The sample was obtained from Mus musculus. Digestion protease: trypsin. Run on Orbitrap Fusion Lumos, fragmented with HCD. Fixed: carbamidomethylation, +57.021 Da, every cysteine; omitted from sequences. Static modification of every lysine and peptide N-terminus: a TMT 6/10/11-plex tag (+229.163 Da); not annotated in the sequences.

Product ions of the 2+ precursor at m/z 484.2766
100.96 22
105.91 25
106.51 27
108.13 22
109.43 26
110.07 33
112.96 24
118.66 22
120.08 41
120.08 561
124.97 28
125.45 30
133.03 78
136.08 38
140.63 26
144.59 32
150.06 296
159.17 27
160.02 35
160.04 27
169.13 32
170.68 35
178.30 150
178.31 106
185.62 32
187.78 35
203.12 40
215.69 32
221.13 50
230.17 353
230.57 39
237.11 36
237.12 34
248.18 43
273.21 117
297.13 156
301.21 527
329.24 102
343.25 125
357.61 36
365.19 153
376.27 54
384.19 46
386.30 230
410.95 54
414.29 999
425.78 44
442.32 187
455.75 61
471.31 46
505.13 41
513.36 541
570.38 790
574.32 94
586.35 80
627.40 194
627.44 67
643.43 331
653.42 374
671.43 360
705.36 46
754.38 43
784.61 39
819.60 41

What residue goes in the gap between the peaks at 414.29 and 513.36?
A difference of 99.07 is observed; it matches valine (V), residue mass 99.07.

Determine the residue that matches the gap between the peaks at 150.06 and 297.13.
The spacing comes out at 147.07. That corresponds to phenylalanine (F), residue mass 147.07.

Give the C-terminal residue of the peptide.
Methionine, symbol M.

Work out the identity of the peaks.
mz,ion
150.06,y(1)
297.13,y(2)
301.21,b(1)
414.29,b(2)
513.36,b(3)
570.38,b(4)
671.43,b(5)
653.42,b(5)-H2O
273.21,a(1)
386.30,a(2)
643.43,a(5)
120.08,imm(F)
230.17,intact tag

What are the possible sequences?
ALVGTFM - 0.99

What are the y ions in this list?
y1 and y2.

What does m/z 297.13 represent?
Ion y(2) is the peak at m/z 297.13: the last 2 residues (FM), charge 1+.